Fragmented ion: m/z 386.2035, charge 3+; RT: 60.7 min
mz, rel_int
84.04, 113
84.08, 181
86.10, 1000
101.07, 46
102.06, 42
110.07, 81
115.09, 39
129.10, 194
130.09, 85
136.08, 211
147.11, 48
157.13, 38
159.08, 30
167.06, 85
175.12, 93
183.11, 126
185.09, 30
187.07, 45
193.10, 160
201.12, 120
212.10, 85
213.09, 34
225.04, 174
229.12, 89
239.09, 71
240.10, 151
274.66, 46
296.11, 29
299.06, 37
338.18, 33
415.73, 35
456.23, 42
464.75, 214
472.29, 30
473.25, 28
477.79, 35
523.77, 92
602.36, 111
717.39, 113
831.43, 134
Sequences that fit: {"IDPNDGELRK": 0.99}
Theoretical neutral mass: 1155.5884 Da; Precursor mass error: +0.2 ppm; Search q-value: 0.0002; Protein: ABC transporter domain-containing protein (abcf-1, Q19554); Protein positions: 454-463; Taxon: Caenorhabditis elegans; Precursor neutral mass: 1155.589 Da; Residues the ladder does not order: I1-D2, G6-R9
Fragment matches:
84.04 → imm. E-H2O
84.08 → imm. K-NH3
86.10 → imm. L/I
102.06 → imm. E
129.10 → y1-H2O
130.09 → y1-NH3
147.11 → y1
159.08 → int. GE-CO
185.09 → int. DP-CO
187.07 → int. GE
201.12 → a2
212.10 → int. PN
213.09 → int. DP
229.12 → b2
456.23 → y8-NH3 2+
464.75 → y8 2+
602.36 → y5
717.39 → y6
831.43 → y7

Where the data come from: Sample origin: Caenorhabditis elegans. Conditions of this sample: material: whole animals, neuronal proteins labelled by TurboID; genotype: pan-neuronal pkc-1(A160E) gain of function; pan-neuronal TurboID; time: young adult; extract: streptavidin-enriched proteins, total peptides. Proteolysis was carried out with trypsin. Fragmentation: HCD; instrument: Q Exactive HF.